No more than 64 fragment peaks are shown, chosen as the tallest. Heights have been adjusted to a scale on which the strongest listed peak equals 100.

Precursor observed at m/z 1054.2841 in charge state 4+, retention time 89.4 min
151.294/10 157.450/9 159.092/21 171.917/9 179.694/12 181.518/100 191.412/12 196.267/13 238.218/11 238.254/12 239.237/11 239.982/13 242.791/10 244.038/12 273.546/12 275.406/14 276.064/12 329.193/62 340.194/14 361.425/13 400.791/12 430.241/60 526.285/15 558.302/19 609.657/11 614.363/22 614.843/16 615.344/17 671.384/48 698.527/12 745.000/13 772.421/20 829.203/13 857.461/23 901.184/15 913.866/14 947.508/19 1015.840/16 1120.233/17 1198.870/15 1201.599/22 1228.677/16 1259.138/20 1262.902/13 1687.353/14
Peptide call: GHRVDLTPAPAIPFAPADWVADAFPLC[Carbamidomethyl]SALAEWGAITPGR
Match confidence: fairly high, 90%
Modifications: carbamidomethylation on C27; Elemental formula: C194H289N51O53S; Share of listed intensity explained: 41%; Backbone bonds with an ion: 10 of 39; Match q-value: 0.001; Precursor neutral mass: 4213.107 Da
Peaks accounted for: 159.09: imm W, 329.19: y3, 430.24: y4, 558.30: b11++, 609.66: b18+++, 614.36: y6, 614.84: b12++, 615.34: b12++ isotope, 671.38: y7, 772.42: b15++, 857.46: y8, 947.51: b9, 1228.68: b12

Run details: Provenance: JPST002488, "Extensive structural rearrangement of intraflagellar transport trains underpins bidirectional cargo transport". Biological source: Chlamydomonas reinhardtii. Digestion: trypsin. MS/MS acquired on Orbitrap Eclipse.